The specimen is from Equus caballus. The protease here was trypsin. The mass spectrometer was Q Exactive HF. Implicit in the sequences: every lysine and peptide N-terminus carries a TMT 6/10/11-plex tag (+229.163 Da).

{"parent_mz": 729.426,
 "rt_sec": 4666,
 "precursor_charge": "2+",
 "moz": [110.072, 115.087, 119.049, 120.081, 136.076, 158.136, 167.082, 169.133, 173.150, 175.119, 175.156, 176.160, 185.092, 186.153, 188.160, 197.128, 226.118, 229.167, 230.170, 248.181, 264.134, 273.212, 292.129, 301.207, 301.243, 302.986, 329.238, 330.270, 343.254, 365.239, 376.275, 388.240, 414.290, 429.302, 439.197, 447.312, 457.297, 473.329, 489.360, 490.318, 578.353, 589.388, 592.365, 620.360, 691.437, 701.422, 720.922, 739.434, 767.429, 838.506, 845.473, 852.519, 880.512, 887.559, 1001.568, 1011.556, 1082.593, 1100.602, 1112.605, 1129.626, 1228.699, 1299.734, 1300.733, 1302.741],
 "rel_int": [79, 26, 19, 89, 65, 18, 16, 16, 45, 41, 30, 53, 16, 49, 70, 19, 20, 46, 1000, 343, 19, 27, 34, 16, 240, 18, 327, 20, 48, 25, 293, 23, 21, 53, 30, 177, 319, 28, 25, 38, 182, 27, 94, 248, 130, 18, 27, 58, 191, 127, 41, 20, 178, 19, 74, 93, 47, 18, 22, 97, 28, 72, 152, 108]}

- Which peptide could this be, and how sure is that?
  VQYFLMAK - secure

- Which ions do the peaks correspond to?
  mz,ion
230.170,intact tag
329.238,b1
457.297,b2
376.275,y1
620.360,b3
301.243,a1
767.429,b4
578.353,y3
880.512,b5
447.312,y2
691.437,y4
838.506,y5
1129.626,y7
592.365,a3
1011.556,b6
120.081,immonium F
1001.568,y6
136.076,immonium Y
739.434,a4
429.302,a2
1082.593,b7
292.129,int. QY
439.197,int. QYF
720.922,prec-NH3(2+)
1112.605,y7-NH3
852.519,a5
264.134,int. QY-CO

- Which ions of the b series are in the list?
  b1, b2, b3, b4, b5, b6 and b7.

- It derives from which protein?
  F-box only protein 30 (FBXO30, A0A9L0TE29), residues 937 to 944.

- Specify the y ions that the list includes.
  y1, y2, y3, y4, y5, y6 and y7.